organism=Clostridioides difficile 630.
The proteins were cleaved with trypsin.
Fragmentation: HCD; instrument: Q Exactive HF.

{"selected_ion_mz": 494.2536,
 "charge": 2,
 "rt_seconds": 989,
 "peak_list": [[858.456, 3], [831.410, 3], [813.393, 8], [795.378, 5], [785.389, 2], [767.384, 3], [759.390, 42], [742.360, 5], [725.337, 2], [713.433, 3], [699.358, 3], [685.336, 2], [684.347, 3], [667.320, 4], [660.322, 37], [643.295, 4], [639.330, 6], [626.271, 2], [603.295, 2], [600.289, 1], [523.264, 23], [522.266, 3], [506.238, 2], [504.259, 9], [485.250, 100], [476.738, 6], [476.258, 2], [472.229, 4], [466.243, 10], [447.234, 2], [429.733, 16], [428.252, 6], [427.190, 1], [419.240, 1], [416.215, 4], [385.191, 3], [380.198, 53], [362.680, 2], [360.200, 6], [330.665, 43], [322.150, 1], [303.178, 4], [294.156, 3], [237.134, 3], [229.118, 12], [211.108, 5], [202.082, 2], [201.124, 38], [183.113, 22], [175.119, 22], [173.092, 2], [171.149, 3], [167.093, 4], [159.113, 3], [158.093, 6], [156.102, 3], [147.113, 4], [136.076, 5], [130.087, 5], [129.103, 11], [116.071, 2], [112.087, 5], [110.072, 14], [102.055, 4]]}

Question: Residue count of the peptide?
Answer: The peptide has 7 residues.

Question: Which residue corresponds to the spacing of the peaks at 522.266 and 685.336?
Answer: Here the gap is 163.070, a match for tyrosine (Y) with its residue mass of 163.063.

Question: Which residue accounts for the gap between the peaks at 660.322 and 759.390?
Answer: The match is valine (V): gap 99.068, residue mass 99.068.

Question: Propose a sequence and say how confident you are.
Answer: EVVH[Carbamidomethyl]YQR
Probability: 85%
Close rivals: other, 15%

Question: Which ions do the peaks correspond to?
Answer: y1 = 175.119, y2 = 303.178, y3 = 466.243, y4 = 660.322, y4++ = 330.665, y5 = 759.390, y5++ = 380.198, y6 = 858.456, y6++ = 429.733, b2 = 229.118, b4 = 522.266, b5 = 685.336, b6 = 813.393, y1-NH3 = 158.093, y4-NH3 = 643.295, y4-NH3++ = 322.150, y5-NH3 = 742.360, b2-H2O = 211.108, b4-H2O = 504.259, b5-H2O = 667.320, b6-H2O = 795.378, a1 = 102.055, a2 = 201.124, a6 = 785.389, precursor-H2O++ = 485.250, internal-VH[Carbamidomethyl] = 294.156, H immonium = 110.072, R-NH3 immonium = 112.087, Y immonium = 136.076

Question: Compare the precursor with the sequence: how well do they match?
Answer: We calculate m/z 494.2540, so the error is -0.7 ppm.